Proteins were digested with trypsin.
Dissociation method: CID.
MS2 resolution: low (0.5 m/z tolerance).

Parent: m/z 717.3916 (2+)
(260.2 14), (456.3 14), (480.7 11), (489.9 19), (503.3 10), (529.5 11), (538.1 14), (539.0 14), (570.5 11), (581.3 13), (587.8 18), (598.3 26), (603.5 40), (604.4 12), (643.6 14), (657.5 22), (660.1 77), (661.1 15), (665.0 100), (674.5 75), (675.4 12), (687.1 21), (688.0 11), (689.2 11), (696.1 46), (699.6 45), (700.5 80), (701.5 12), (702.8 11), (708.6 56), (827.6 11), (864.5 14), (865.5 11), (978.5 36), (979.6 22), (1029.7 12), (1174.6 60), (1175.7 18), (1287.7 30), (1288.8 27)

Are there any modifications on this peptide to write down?
Nope.

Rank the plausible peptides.
#1 DLTGGYTRNPVLK: 0.99

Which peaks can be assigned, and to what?
260.2 is y2, 456.3 is y4, 570.5 is y5, 827.6 is y7, 603.5 is y11²⁺, 660.1 is y12²⁺, 864.5 is b8, 978.5 is b9, 489.9 is b9²⁺, 1174.6 is b11, 1287.7 is b12, 1029.7 is y9-H2O, 708.6 is p-H2O²⁺, 979.6 is b9 M+1, 1175.7 is b11 M+1, 1288.8 is b12 M+1

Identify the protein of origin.
ABC-type transporter ATP-binding protein EcsA (ecsA, P55339), residues 8 to 20.

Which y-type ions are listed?
y2, y4, y5, y7, y11 and y12.

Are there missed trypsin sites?
1 skipped, after R8.

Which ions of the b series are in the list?
b8, b9, b11 and b12.